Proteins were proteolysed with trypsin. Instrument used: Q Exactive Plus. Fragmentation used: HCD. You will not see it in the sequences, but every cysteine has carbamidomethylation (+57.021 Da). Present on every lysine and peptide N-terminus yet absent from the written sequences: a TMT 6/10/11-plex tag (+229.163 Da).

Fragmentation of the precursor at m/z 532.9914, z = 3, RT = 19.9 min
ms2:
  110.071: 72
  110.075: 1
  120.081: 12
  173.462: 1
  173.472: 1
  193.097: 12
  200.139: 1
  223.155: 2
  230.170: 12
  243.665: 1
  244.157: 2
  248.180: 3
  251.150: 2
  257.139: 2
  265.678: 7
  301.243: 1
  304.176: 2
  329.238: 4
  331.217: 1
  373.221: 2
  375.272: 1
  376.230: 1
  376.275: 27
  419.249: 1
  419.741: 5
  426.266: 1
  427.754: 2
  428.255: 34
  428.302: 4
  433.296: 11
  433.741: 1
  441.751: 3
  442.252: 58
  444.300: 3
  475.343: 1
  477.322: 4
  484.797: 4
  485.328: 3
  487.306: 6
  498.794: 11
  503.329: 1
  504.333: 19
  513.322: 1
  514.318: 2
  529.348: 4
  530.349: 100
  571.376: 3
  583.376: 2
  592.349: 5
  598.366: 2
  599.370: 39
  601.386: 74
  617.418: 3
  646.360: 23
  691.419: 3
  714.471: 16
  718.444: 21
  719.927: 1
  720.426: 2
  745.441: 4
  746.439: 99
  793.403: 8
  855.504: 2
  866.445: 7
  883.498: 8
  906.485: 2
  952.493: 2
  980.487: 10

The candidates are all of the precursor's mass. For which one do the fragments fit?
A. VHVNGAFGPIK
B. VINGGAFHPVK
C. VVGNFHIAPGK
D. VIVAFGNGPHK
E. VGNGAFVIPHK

VVGNFHIAPGK (C). Series b and y, matched ions: 2 for A, 3 for B, 15 for C, 3 for D and 2 for E.

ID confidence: very strong
Annotated peaks:
  110.07 Imm-H
  120.08 Imm-F
  223.16 int HI-CO
  230.17 cleaved tag
  251.15 int HI
  265.68 y3^2+
  301.24 a1
  329.24 b1
  376.28 y1
  426.27 y6^2+
  428.30 b2
  433.30 y2
  433.74 b6-NH3^2+
  442.25 b6^2+
  485.33 b3
  498.79 b7^2+
  513.32 y3-NH3
  530.35 y3
  571.38 a4
  583.38 y4-H2O
  599.37 b4
  601.39 y4
  714.47 y5
  718.44 a5
  746.44 b5
  855.50 a6
  883.50 b6